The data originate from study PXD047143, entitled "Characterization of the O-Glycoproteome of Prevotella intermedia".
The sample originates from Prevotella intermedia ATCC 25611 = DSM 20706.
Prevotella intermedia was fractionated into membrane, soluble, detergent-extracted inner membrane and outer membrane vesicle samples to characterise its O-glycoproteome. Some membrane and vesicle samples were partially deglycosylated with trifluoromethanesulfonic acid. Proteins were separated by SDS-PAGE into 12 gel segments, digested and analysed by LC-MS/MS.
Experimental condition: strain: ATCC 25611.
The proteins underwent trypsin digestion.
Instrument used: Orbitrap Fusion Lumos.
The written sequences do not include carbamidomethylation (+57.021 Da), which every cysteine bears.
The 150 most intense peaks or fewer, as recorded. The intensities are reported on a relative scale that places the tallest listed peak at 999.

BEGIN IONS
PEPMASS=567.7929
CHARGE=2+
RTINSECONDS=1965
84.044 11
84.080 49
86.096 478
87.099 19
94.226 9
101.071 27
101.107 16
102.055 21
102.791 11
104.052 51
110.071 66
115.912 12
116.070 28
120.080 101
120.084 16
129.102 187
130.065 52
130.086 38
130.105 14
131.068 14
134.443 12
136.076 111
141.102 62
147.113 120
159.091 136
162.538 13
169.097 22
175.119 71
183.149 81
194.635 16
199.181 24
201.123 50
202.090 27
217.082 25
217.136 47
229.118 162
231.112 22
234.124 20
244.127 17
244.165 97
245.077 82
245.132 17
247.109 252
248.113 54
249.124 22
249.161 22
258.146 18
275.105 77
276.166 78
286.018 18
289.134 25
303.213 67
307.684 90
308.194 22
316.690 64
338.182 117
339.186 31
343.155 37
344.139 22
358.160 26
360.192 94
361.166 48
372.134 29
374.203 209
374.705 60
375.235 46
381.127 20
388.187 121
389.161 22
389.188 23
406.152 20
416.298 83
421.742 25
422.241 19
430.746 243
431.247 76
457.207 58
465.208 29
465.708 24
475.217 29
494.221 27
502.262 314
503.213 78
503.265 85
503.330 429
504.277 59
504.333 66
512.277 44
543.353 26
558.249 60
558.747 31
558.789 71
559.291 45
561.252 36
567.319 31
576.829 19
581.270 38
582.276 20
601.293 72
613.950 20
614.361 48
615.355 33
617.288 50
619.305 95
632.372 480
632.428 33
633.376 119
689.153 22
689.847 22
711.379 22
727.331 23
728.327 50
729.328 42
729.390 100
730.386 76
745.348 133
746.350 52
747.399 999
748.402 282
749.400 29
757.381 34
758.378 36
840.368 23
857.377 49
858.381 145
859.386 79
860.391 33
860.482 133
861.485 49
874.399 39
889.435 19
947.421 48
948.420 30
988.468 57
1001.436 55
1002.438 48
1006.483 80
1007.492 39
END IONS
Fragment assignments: 84.044 (a1); 84.080 (K-NH3 immonium); 86.096 (L/I immonium); 87.099 (L/I immonium iso1); 101.107 (K immonium); 102.055 (E immonium); 129.102 (y1-H2O); 130.086 (y1-NH3); 130.105 (y1-H2O iso1); 136.076 (Y immonium); 147.113 (y1); 201.123 (int. SL); 217.082 (int. ES); 229.118 (int. ID); 245.077 (int. DE); 247.109 (a2); 248.113 (a2 iso1); 275.105 (b2); 303.213 (y2); 307.684 (y5-H2O++); 316.690 (y5++); 358.160 (int. IDE); 360.192 (a3); 374.203 (y6++); 374.705 (y6++ iso1); 388.187 (b3); 389.188 (b3 iso1); 416.298 (y3); 421.742 (y7-H2O++); 422.241 (y7-H2O++ iso1); 430.746 (y7++); 431.247 (y7++ iso1); 475.217 (a4); 503.213 (b4); 503.330 (y4); 504.333 (y4 iso1); 512.277 (y8++); 558.789 (p-H2O++); 559.291 (p-H2O++ iso1); 614.361 (y5-H2O); 632.372 (y5); 633.376 (y5 iso1); 729.390 (y6-H2O); 730.386 (y6-H2O iso1); 747.399 (y6); 748.402 (y6 iso1); 749.400 (y6 iso2); 860.482 (y7); 861.485 (y7 iso1); 988.468 (b8)
Possible sequences: {"(pyro)-EYIDESLRK": "90%"}
Mods: cyclisation to pyroglutamate on the N-terminus
Chemical formula: C50H79N13O17
Error: -0.4 ppm
Backbone bonds with an ion: 8 of 8
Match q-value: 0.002
Species: Prevotella intermedia
Precursor neutral mass: 1133.571 Da